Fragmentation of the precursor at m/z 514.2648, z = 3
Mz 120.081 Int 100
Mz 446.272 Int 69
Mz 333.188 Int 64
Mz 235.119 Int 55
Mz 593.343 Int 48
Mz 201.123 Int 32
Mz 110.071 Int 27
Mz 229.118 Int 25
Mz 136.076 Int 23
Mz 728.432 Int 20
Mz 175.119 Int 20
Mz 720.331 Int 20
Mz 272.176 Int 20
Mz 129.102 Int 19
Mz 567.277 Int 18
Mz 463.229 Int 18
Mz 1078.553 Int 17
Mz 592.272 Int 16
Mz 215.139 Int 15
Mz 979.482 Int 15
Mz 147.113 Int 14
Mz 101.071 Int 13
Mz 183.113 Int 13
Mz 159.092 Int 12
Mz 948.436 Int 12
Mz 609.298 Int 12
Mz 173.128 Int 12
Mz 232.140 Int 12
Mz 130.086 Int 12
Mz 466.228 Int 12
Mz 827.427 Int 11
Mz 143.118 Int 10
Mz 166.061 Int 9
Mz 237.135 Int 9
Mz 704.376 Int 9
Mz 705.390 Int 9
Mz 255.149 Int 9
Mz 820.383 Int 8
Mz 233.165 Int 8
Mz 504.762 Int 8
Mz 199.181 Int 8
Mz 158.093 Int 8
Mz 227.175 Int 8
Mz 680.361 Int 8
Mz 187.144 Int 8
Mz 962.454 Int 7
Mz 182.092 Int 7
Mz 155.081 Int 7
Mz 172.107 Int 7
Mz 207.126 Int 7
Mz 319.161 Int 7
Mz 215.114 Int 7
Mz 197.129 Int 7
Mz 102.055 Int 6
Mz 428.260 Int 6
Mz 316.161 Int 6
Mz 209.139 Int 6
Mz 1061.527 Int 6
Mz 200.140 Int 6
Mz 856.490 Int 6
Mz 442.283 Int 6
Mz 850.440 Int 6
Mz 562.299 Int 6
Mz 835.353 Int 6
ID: IDPHVEEQFLTGR [99%]
Molecular formula: C68H105N19O22
Calculated mass: 1539.7682 Da
Intensity explained: 68%
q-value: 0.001
Neutral mass: 1539.773 Da
Fragment ions: immonium F at 120.081, y4+ at 446.272, y3+ at 333.188, int. PH at 235.119, y5+ at 593.343, a2+ at 201.123, immonium H at 110.071, b2+ at 229.118, y1+ at 175.119, int. PHVEEQ at 720.331, b4+ at 463.229, y9+ at 1078.553, int. PHVEE at 592.272, int. LT at 215.139, y8+ at 979.482, immonium Q at 101.071, b8+ at 948.436, y2+ at 232.140, int. HV at 237.135, y6-NH3+ at 704.376, b7+ at 820.383, y1-NH3+ at 158.093, int. LT-CO at 187.144, y8-NH3+ at 962.454, int. PH-CO at 207.126, y2-NH3+ at 215.114, int. LT-H2O at 197.129, immonium E at 102.055, y4-H2O+ at 428.260, y3-NH3+ at 316.161, int. HV-CO at 209.139, y9-NH3+ at 1061.527, y7+ at 850.440, b5+ at 562.299

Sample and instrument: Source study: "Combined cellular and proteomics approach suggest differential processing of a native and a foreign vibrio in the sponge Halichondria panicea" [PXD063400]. Sample conditions: organism: Halichondria panicea; material: dissociated sponge cells. The peptides result from digestion with trypsin. Acquisition: HCD on Q Exactive Plus.